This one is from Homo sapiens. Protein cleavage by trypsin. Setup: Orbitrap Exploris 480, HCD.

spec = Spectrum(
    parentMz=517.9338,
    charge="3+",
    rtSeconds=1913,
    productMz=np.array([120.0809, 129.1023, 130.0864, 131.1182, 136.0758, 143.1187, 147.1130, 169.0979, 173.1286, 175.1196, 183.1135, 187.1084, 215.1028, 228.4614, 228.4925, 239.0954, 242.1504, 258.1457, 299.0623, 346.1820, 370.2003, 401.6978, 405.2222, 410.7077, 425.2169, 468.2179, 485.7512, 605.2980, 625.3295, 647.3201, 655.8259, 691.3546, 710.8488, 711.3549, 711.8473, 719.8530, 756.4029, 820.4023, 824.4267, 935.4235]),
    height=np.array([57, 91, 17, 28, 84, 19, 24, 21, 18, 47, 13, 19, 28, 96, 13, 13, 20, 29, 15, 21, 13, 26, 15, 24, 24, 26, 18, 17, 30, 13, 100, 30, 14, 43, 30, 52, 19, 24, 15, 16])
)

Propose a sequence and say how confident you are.
LQTNRDGAASLSYR
Estimated confidence: 99%

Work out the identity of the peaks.
imm. Y (136.0758) | y1 (175.1196) | b2 (242.1504) | y3 (425.2169) | y11^2+ (605.2980) | y5 (625.3295) | y12-NH3^2+ (647.3201) | y12^2+ (655.8259) | y13-H2O^2+ (710.8488) | y13^2+ (719.8530) | y8 (824.4267)

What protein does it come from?
Nuclear pore membrane glycoprotein 210 (NUP210, Q8TEM1), residues 1308 to 1321.